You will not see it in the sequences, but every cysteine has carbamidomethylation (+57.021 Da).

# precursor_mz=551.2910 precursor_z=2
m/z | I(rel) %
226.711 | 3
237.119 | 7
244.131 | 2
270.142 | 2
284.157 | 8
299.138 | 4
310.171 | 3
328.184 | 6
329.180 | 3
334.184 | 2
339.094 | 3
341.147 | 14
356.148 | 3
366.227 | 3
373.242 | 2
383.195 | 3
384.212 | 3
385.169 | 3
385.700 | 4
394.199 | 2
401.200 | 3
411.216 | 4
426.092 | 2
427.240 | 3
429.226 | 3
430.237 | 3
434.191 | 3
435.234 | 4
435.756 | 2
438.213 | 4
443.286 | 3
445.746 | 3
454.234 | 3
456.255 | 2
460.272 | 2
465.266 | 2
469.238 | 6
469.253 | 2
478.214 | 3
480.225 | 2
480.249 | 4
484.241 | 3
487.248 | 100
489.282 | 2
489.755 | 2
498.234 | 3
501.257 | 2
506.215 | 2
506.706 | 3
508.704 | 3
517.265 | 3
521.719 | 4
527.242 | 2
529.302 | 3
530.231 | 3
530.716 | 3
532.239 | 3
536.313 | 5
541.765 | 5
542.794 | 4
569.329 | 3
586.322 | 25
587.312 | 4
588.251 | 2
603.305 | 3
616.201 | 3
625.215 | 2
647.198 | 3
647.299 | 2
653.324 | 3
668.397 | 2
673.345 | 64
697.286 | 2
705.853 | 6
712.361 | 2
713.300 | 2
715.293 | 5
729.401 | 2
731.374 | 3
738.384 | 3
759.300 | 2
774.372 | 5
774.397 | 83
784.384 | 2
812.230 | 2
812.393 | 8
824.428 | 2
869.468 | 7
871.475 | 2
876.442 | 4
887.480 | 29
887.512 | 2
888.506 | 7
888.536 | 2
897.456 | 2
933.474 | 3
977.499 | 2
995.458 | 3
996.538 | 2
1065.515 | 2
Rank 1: DVITSVPGADK 99%
Modified residues: none; Chemical formula: C47H80N12O18; Calculated mass: 1100.5714 Da; Error: -3.5 ppm; Bond coverage: 5 of 10; From protein: 2-isopropylmalate synthase (leuA, B8H607); Protein positions: 196-206; Organism: Caulobacter vibrioides; Residues whose order the peaks leave open: D1-V2, P7-K11
Annotation:
* 244.131 = y_5^2+
* 284.157 = int. SVP
* 310.171 = b_3-H2O
* 328.184 = b_3
* 341.147 = int. PGAD
* 411.216 = b_4-H2O
* 429.226 = b_4
* 435.234 = y_9-H2O^2+
* 469.238 = y_5-H2O
* 487.248 = y_5
* 586.322 = y_6
* 673.345 = y_7
* 774.397 = y_8
* 869.468 = y_9-H2O
* 887.480 = y_9

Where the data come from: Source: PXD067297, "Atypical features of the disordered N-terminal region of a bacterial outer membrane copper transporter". Sample origin: Caulobacter vibrioides NA1000. The sample: strain: NA1000; medium: PYE. Digestion protease: trypsin. Acquired on timsTOF Pro.